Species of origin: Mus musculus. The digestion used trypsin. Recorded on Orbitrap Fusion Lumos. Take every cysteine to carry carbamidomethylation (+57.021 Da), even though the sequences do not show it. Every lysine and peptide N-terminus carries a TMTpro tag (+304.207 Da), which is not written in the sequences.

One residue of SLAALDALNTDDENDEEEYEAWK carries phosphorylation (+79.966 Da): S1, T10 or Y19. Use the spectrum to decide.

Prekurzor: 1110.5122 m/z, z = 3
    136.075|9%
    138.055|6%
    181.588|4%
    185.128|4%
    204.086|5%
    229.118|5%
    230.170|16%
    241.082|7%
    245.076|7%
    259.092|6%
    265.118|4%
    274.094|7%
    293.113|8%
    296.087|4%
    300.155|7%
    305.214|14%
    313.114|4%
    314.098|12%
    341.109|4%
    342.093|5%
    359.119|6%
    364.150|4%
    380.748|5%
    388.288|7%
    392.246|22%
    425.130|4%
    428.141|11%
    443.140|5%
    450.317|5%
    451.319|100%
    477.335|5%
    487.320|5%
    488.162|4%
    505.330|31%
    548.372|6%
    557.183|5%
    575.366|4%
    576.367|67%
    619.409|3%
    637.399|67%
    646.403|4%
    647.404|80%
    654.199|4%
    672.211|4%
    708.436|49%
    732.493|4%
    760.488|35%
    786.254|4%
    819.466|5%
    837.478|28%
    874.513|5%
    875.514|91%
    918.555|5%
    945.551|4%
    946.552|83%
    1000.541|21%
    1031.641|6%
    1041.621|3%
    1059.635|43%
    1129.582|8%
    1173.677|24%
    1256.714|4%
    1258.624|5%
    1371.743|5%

With the modification on T10 there is a fit to b4 at 647.404, b6 at 875.514 and b7 at 946.552; with it on S1 there is not. The modification must be on T10, not on Y19, to fit y5 at 1000.541, y6 at 1129.582 and y7 at 1258.624. Result: site T10, SLAALDALNT(+79.97)DDENDEEEYEAWK.

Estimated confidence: 99%
Peak assignments:
m/z 136.075: imm Y
m/z 185.128: LA internal
m/z 229.118: LD internal
m/z 241.082: EE-H2O internal
m/z 245.076: DE internal
m/z 259.092: EE internal
m/z 265.118: EY-CO internal
m/z 293.113: EY internal
m/z 300.155: ALD internal
m/z 305.214: whole tag
m/z 341.109: DEN-H2O internal
m/z 359.119: DEN internal
m/z 364.150: YEA internal
m/z 392.246: b1
m/z 451.319: y1
m/z 477.335: a2
m/z 487.320: b2-H2O
m/z 488.162: ENDE internal
m/z 505.330: b2
m/z 548.372: a3
m/z 576.367: b3
m/z 619.409: a4
m/z 637.399: y2
m/z 647.404: b4
m/z 708.436: y3
m/z 732.493: a5
m/z 760.488: b5
m/z 819.466: y4-H2O
m/z 837.478: y4
m/z 875.514: b6
m/z 918.555: a7
m/z 946.552: b7
m/z 1000.541: y5
m/z 1031.641: a8
m/z 1041.621: b8-H2O
m/z 1059.635: b8
m/z 1129.582: y6
m/z 1173.677: b9
m/z 1256.714: b10-H3PO4
m/z 1258.624: y7
m/z 1371.743: b11-H3PO4